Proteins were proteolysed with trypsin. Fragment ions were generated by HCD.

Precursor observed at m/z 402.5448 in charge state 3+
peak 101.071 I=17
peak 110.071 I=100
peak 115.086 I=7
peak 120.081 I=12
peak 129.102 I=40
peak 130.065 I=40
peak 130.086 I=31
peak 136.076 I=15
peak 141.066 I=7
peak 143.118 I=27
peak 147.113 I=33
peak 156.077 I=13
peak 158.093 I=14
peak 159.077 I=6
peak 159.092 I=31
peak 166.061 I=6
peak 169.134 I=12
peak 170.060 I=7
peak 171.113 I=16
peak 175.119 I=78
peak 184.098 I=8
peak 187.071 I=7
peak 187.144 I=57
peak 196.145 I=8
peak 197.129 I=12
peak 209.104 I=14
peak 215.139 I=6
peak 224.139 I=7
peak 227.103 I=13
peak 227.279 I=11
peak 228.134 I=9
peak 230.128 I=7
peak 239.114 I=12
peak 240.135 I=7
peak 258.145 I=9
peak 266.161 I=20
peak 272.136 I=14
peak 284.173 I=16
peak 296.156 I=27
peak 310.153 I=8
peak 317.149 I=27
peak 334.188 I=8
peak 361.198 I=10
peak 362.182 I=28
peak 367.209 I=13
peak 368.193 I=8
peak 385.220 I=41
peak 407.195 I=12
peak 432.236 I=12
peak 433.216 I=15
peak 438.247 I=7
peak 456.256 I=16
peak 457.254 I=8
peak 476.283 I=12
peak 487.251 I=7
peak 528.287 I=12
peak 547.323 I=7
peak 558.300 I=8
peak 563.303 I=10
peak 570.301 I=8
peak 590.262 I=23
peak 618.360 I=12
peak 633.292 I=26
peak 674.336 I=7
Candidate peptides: {"QLHAWNATHK": "near certain, 99%"}
Modified residues: none | Precursor error: +2.0 ppm | Share of listed intensity explained: 41% | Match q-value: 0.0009 | Residues whose order the peaks leave open: Q1-W5
Annotation: 147.113 is y1, 284.173 is y2, 385.220 is y3, 456.256 is y4, 570.301 is y5, 129.102 is y1-H2O, 130.086 is y1-NH3, 266.161 is y2-H2O, 367.209 is y3-H2O, 368.193 is y3-NH3, 438.247 is y4-H2O, 224.139 is b2-H2O, 361.198 is b3-H2O, 362.182 is b3-NH3, 432.236 is b4-H2O, 433.216 is b4-NH3, 310.153 is b5-NH3²⁺, 101.071 is a1, 110.071 is imm. H, 159.092 is imm. W